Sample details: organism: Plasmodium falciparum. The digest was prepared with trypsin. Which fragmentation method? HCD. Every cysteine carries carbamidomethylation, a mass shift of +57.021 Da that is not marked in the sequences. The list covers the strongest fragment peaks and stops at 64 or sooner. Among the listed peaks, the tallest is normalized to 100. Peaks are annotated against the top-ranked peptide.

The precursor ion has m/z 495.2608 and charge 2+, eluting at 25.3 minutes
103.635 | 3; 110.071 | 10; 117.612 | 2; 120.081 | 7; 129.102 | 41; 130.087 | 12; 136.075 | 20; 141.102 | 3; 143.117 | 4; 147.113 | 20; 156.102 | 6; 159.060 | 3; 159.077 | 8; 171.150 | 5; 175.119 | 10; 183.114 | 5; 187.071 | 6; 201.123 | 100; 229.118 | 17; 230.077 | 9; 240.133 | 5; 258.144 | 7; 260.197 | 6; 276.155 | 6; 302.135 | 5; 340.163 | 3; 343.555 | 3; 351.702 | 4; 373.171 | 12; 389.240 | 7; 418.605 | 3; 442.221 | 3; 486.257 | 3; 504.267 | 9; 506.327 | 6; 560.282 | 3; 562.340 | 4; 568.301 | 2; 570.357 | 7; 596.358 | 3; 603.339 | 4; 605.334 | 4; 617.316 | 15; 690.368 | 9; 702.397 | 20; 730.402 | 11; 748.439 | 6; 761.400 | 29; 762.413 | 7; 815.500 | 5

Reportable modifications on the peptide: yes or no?
None.

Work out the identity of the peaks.
mz,ion
147.113,y1 +K
276.155,y2 +E
389.240,y3 +I
504.267,y4 +D
603.339,y5 +V
690.368,y6 +S
761.400,y7 +A
229.118,b2 +DI
486.257,b5 +ASV
129.102,y1-H2O
130.087,y1-NH3
258.144,y2-H2O
201.123,a2
159.077,int AS
302.135,int SVD
373.171,int ASVD

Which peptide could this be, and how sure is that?
DIASVDIEK
Estimated probability: 99%

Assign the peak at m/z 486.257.
The peak at m/z 486.257 is assigned to b5, which represents the first 5 residues (DIASV), charge 1+.

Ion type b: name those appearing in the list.
b2 and b5.

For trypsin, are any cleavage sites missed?
Zero.